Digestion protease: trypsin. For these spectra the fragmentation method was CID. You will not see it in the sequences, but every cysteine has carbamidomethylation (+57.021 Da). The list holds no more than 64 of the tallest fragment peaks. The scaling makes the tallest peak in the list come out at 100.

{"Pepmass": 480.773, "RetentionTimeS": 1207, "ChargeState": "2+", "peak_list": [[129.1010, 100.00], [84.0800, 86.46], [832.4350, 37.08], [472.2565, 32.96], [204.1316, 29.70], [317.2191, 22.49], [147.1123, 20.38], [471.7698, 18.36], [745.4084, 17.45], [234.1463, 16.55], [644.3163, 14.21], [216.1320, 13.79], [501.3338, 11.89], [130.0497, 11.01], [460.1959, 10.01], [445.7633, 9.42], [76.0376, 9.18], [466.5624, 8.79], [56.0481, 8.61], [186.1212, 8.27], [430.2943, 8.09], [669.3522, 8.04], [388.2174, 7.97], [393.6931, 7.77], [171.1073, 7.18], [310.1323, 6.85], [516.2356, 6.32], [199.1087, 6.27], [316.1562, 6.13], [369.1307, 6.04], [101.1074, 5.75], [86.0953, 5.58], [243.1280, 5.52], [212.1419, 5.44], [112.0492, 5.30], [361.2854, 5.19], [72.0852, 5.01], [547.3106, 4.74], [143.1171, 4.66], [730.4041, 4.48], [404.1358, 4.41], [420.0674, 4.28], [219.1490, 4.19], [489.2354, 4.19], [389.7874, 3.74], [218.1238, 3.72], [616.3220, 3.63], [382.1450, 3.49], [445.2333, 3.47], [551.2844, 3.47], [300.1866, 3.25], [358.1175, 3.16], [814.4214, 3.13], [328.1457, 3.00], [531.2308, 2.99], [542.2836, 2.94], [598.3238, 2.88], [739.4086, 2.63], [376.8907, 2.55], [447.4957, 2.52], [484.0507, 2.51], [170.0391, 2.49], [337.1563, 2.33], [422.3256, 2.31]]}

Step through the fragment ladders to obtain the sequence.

The precursor ion (m/z 480.773, charge 2+) has a neutral mass of 959.531 Da.

Reading from the C-terminal end, the y series starts at water plus a proton (19.018):
y1 147.1123: +128.0945 = K
y2 204.1316: +57.0193 = G
y3 317.2191: +113.0875 = L/I
y4 430.2943: +113.0752 = L/I
y5 501.3338: +71.0395 = A
y7 745.4084: +244.0746 = possibly D + E, or M(+15.99) + P (order not shown)
y8 832.4350: +87.0266 = S
Last y ion to whole peptide (MH+): 128.10 = K

Reading from the N-terminal end, the b series starts at a proton (1.007):
b2 216.1320: +215.1247 = possibly K + S (order not shown)
b4 460.1959: +244.0639 = possibly D + E (order not shown)
b5 531.2308: +71.0349 = A
b6 644.3163: +113.0855 = L/I
b8 814.4214: +170.1051 = possibly A + V, or G + L/I (order not shown)
Whole peptide (MH+, less water) minus the last b ion: 128.11 = K

That gives KS{244.0639}ALLGK; these steps do not settle the rest. L stands for leucine or isoleucine, which have the same mass.

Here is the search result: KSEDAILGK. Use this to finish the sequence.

244.0639 Da is ED, whose residues add up to 244.070.
The peptide's calculated mass is 959.529 Da.

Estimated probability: 99%
Labelled peaks: 84.08 immonium K-NH3, 86.10 immonium L/I, 101.11 a1, 129.10 y1-H2O, 147.11 y1, 186.12 y2-H2O, 199.11 b2-NH3, 204.13 y2, 216.13 b2, 300.19 y3-NH3, 317.22 y3, 328.15 b3-NH3, 430.29 y4, 460.20 b4, 471.77 prec-H2O++, 472.26 prec-NH3++, 501.33 y5, 531.23 b5, 616.32 a6, 644.32 b6, 739.41 b7-H2O, 745.41 y7, 814.42 b8, 832.44 y8